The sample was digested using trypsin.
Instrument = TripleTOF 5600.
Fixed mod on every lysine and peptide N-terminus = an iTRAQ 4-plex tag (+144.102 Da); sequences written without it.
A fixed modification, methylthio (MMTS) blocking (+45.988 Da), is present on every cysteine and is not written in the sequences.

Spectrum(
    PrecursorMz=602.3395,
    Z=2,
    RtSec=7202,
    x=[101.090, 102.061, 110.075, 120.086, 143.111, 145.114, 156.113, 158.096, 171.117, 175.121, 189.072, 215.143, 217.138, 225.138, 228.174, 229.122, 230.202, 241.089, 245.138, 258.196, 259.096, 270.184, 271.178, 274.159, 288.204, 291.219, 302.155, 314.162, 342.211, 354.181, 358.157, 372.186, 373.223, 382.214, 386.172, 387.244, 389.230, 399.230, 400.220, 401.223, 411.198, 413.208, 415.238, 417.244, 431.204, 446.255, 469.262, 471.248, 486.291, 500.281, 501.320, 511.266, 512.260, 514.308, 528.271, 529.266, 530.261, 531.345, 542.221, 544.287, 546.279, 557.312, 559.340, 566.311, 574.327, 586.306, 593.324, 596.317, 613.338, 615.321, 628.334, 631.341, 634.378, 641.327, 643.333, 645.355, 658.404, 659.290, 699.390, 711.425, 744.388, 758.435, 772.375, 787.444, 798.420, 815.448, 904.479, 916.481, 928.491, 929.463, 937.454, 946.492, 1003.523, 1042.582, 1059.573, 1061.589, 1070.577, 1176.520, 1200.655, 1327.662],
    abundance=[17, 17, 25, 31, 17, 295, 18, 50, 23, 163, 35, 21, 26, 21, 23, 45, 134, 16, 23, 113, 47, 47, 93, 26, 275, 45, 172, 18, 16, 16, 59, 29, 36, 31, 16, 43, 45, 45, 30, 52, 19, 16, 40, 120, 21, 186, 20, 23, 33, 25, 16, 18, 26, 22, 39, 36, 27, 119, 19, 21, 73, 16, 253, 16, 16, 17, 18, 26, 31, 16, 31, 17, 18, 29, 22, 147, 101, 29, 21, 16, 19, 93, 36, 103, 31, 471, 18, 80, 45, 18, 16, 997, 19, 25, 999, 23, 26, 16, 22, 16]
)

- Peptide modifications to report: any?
  No modifications to list.

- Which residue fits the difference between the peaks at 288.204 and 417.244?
  The difference is 129.040, which corresponds to glutamate (E), residue mass 129.043.

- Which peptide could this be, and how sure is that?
  - IMGLVEELR, high

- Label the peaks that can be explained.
  175.121 -> y1 | 288.204 -> y2 | 417.244 -> y3 | 546.279 -> y4 | 645.355 -> y5 | 758.435 -> y6 | 815.448 -> y7 | 946.492 -> y8 | 258.196 -> b1 | 389.230 -> b2 | 446.255 -> b3 | 559.340 -> b4 | 658.404 -> b5 | 787.444 -> b6 | 916.481 -> b7 | 271.178 -> y2-NH3 | 399.230 -> y3-H2O | 400.220 -> y3-NH3 | 528.271 -> y4-H2O | 529.266 -> y4-NH3 | 628.334 -> y5-NH3 | 798.420 -> y7-NH3 | 928.491 -> y8-H2O | 929.463 -> y8-NH3 | 230.202 -> a1 | 531.345 -> a4 | 358.157 -> internal-VEE

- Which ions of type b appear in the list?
  b1, b2, b3, b4, b5, b6 and b7.

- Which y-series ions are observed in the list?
  y1, y2, y3, y4, y5, y6, y7 and y8.